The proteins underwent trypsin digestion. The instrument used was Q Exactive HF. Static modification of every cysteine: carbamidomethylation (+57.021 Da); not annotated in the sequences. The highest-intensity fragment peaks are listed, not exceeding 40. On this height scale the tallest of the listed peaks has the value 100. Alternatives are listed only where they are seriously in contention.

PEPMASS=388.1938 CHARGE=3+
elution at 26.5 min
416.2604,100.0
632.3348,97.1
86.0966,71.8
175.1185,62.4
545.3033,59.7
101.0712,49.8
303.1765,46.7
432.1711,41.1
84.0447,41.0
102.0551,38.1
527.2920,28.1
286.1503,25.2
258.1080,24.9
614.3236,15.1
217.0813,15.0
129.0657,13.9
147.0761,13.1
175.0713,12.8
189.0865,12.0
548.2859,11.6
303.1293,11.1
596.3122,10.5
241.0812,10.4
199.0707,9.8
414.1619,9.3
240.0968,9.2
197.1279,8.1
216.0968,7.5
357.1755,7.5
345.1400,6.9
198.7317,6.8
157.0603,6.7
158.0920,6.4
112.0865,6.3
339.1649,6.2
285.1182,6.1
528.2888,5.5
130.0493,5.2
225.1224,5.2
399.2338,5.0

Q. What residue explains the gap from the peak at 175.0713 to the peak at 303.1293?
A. The separation is 128.0580, consistent with glutamine (Q) at residue mass 128.0586.

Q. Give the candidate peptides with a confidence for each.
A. SSQEVSELQR
Match probability: 0.99
Other contenders: -

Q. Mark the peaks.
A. 175.12 is y1, 303.18 is y2, 416.26 is y3, 545.30 is y4, 632.33 is y5, 175.07 is b2, 303.13 is b3, 432.17 is b4, 158.09 is y1-NH3, 286.15 is y2-NH3, 399.23 is y3-NH3, 527.29 is y4-H2O, 614.32 is y5-H2O, 157.06 is b2-H2O, 285.12 is b3-H2O, 414.16 is b4-H2O, 147.08 is a2, 189.09 is int. SE-CO, 199.07 is int. SE-H2O, 216.10 is int. SQ, 217.08 is int. SE, 240.10 is int. QE-H2O, 258.11 is int. QE, 339.16 is int. QEV-H2O, 345.14 is int. SQE, 357.18 is int. QEV, 84.04 is imm(E-H2O), 86.10 is imm(L/I), 101.07 is imm(Q), 102.06 is imm(E), 112.09 is imm(R-NH3)

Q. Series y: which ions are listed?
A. y1, y2, y3, y4 and y5.

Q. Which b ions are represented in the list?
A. b2, b3 and b4.

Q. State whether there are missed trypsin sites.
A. No.

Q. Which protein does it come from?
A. Paramyosin (A0A3Q0KIP4), residues 1266 to 1275; it is shared, with other genes numbering 3.